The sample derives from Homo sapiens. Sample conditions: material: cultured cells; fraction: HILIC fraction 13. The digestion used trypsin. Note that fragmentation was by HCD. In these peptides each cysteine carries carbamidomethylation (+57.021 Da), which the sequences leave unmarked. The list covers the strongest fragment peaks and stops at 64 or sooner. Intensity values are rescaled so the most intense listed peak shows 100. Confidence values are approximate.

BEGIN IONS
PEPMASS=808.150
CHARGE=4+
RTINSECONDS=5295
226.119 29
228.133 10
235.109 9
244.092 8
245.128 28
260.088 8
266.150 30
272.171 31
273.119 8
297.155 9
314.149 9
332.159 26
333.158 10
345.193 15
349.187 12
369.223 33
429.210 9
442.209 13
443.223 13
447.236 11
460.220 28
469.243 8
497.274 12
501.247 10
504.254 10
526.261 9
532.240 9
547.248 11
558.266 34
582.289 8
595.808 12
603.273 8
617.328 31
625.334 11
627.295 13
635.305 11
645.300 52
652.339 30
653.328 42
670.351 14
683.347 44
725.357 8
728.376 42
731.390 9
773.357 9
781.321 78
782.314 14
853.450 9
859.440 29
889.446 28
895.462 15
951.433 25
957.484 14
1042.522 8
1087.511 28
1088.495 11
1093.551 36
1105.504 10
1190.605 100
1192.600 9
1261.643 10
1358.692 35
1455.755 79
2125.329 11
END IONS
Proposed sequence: VGGTNLGAPGAFGQ(+0.98)SPFSQPPAPPHQNTFPPR (0.50); or VGGTNLGAPGAFGQSPFSQ(+0.98)PPAPPHQNTFPPR (0.30); or VGGTNLGAPGAFGQSPFSQPPAPPHQNTFPPR isolated at M+1 (0.10)
Protein match: Far upstream element-binding protein 3 (FUBP3, Q96I24)
Species: Homo sapiens
Measured neutral mass: 3228.571 Da
Assigned peaks for the first candidate: 272.171 = y2; 369.223 = y3; 859.440 = y7; 1093.551 = y9; 1190.605 = y10; 595.808 = y10++; 1261.643 = y11; 1358.692 = y12; 1455.755 = y13; 728.376 = y13++; 429.210 = b5; 670.351 = b8; 895.462 = b11; 1042.522 = b12; 297.155 = b4-H2O; 582.289 = b7-NH3; 652.339 = b8-H2O; 653.328 = b8-NH3; 226.119 = internal QP; 228.133 = internal NL; 235.109 = internal FS; 245.128 = internal PF; 266.150 = internal PPA; 273.119 = internal GTN; 314.149 = internal SPF-H2O; 332.159 = internal SPF; 460.220 = internal PFSQ